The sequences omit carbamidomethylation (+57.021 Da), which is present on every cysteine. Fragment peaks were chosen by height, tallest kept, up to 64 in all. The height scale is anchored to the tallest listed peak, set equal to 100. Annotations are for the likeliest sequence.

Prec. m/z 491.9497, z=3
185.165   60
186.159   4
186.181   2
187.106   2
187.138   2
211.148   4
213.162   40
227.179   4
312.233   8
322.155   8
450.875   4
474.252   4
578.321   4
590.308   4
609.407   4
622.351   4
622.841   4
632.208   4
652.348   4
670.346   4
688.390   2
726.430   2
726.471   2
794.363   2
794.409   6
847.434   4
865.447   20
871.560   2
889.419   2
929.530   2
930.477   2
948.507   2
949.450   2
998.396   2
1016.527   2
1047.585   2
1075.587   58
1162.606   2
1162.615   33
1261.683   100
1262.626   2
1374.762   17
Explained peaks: y7 at 794.409 | y8 +A at 865.447 | y10 +PI at 1075.587 | y11 +S at 1162.615 | y12 +V at 1261.683 | y13 +I at 1374.762 | b2 +VI at 213.162 | b3 +V at 312.233 | b6 +SPI at 609.407 | y8-H2O at 847.434 | y12-NH3++ at 622.841 | a2 at 185.165
Putative peptide: VIVSPIASETAMKK
Conf.: 90%
Modifications: none
Residues whose order the peaks leave open: P5-I6, S8-K14

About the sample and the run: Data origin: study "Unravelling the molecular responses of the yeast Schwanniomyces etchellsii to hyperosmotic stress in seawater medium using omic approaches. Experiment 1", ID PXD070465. Protein digestion was performed with trypsin. Acquired on TripleTOF 6600+.